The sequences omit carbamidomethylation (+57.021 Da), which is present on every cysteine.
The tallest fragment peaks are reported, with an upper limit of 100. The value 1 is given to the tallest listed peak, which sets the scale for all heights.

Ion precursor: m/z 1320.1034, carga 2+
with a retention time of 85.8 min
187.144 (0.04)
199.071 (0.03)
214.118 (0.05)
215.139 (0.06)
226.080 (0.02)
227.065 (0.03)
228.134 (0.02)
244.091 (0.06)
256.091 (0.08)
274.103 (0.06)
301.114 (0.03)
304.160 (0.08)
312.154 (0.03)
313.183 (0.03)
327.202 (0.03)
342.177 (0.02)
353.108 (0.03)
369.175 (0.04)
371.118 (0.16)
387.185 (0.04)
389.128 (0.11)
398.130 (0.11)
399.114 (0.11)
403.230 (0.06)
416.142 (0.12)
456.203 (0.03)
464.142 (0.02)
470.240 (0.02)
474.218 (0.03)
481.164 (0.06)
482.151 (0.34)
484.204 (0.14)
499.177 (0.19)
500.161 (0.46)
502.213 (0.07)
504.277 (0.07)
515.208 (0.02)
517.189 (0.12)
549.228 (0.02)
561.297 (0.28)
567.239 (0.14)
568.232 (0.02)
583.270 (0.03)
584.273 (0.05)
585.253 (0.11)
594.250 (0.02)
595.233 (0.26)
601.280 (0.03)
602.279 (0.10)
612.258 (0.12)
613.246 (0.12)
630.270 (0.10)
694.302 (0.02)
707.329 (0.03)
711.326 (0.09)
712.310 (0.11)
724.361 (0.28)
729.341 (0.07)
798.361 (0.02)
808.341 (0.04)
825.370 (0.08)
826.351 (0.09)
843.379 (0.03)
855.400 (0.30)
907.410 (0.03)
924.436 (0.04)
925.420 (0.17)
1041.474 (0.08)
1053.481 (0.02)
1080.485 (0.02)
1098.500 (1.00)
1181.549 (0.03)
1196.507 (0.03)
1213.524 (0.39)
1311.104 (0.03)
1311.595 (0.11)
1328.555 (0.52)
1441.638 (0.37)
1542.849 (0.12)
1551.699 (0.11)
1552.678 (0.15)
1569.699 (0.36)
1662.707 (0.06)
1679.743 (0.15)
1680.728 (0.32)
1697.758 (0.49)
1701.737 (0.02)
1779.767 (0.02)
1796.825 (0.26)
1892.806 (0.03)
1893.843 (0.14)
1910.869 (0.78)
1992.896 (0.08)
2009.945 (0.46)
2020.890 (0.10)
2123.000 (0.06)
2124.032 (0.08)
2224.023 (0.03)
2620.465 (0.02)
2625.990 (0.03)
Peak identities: 1098.500 is y9, 1910.869 is y16, 1328.555 is y11, 1697.758 is y14, 500.161 is b5-NH3, 2009.945 is y17, 1213.524 is y10, 1441.638 is y12, 1569.699 is y13, 1680.728 is y14-NH3, 855.400 is y7, 561.297 is y5, 724.361 is y6, 1796.825 is y15, 499.177 is b5-H2O, 925.420 is b9-NH3, 1679.743 is y14-H2O, 1552.678 is y13-NH3, 1893.843 is y16-NH3, 613.246 is b6-NH3, 416.142 is b4, 517.189 is b5, 612.258 is b6-H2O, 712.310 is b7-NH3, 398.130 is b4-H2O, 1311.595 is precursor-NH3^2+, 389.128 is int(DGDT), 1551.699 is y13-H2O, 399.114 is b4-NH3, 630.270 is b6, 602.279 is a6, 826.351 is b8-NH3, 711.326 is b7-H2O, 304.160 is y2, 1992.896 is y17-NH3, 256.091 is int(GDT-H2O), 825.370 is b8-H2O, 1041.474 is y8, 504.277 is y4, 729.341 is b7, 403.230 is y3, 274.103 is int(GDT), 2123.000 is y18, 244.091 is b2, 215.139 is int(TI), 214.118 is int(VN), 187.144 is int(TI-CO), 387.185 is int(GDTI), 924.436 is b9-H2O, 1196.507 is y10-NH3, 843.379 is b8, 1181.549 is b11-NH3, 1311.104 is precursor-H2O^2+, 301.114 is b3, 707.329 is y6-NH3, 227.065 is b2-NH3, 327.202 is int(IVN), 1053.481 is b10-NH3, 228.134 is int(VQ), 342.177 is int(NVQ), 226.080 is b2-H2O, 1080.485 is y9-H2O
Leading candidate: QDGDTIVNVQQIDDGWMYGTVER
Certainty: very strong
Alternative assignments: nothing close
Mods: none
Mass error: -1.8 ppm
Intensity explained: 81%
Bonds covered: 20 of 22
Neutral mass: 2638.192 Da
Residues the ladder does not order: Q1-D2, E22-R23

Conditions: Biological source: Homo sapiens. The sample: clinical group: rheumatoid arthritis; material: CD14+ monocytes; treatment: tocilizumab; time: 4 months; method: LC-MS/MS Q Exactive. Spectra were acquired by HCD fragmentation.